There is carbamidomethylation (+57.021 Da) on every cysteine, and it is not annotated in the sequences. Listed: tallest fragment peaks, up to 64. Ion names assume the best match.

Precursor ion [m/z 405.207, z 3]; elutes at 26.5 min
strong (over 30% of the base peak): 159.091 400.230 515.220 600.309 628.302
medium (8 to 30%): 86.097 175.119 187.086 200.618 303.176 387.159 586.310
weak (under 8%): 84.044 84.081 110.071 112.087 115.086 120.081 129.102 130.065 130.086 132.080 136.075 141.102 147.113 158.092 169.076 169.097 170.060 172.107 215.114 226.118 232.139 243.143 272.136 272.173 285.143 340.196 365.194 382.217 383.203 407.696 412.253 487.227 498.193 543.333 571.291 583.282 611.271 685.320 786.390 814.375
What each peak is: 175.119 [y1] | 232.139 [y2] | 303.176 [y3] | 400.230 [y4] | 200.618 [y4++] | 586.310 [y5] | 272.136 [b2] | 387.159 [b3] | 515.220 [b4] | 628.302 [b5] | 814.375 [b6] | 407.696 [b6++] | 158.092 [y1-NH3] | 215.114 [y2-NH3] | 382.217 [y4-H2O] | 383.203 [y4-NH3] | 285.143 [y5-NH3++] | 498.193 [b4-NH3] | 611.271 [b5-NH3] | 487.227 [a4] | 600.309 [a5] | 786.390 [a6] | 141.102 [int(PA-CO)] | 169.097 [int(PA)] | 226.118 [int(PAG)] | 84.044 [imm. Q-NH3] | 86.097 [imm. L/I] | 112.087 [imm. R-NH3] | 159.091 [imm. W]
Proposed sequence: RDDQLWPAGR (99%)
Modified residues: none | Elemental formula: C52H80N18O16 | Matched intensity: 87% | Backbone bonds with an ion: 8 of 9 | Protein: Amine oxidase (SMACR_00731, A0A8S9A3S4) | Organism: Sordaria macrospora

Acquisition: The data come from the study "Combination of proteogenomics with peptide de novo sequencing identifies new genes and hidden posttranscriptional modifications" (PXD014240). Taxon: Sordaria macrospora. The sample: strain: R19027 (wild type); genotype: wild type; genome: PRJNA391581; material: mycelium; time: 7 days; medium: BMM liquid medium; method: trypsin digestion, pH 8. Proteins were subjected to digestion with trypsin.